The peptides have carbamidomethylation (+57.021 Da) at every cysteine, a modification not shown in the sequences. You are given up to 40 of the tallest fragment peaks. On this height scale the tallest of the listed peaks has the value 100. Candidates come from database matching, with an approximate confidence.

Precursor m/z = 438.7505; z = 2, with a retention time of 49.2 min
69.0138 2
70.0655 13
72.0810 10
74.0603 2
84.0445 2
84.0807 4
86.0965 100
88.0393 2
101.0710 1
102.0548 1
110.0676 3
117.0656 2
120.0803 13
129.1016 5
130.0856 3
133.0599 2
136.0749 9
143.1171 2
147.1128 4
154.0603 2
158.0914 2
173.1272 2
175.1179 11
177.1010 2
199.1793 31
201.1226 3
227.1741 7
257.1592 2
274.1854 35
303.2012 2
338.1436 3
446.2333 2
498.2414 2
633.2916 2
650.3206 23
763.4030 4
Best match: LLGFGDVR
How sure: 99%
Calculated mass: 875.4865 Da | Mass error: -0.1 ppm | Share of listed intensity explained: 78% | Backbone bonds with an ion: 5 of 7 | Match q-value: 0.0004 | Organism: Phaeodactylum tricornutum
Identified fragments:
ion	m/z
y1 +R	175.1179
y2 +V	274.1854
y4 +GD	446.2333
y6 +GF	650.3206
y7 +L	763.4030
b2 +LL	227.1741
y1-NH3	158.0914
y2-NH3	257.1592
y6-NH3	633.2916
a2	199.1793
imm V	72.0810
imm L/I	86.0965
imm D	88.0393
imm F	120.0803

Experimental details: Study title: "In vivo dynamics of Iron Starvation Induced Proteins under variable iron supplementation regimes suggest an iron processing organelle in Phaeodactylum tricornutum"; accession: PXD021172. The sample originates from Phaeodactylum tricornutum. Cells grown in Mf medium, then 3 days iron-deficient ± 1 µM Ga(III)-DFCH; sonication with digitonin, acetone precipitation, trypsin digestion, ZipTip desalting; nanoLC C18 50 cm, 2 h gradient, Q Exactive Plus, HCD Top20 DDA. Conditions of this sample: material: cells. The protein sample was treated with trypsin for digestion. MS/MS acquired on Q Exactive Plus.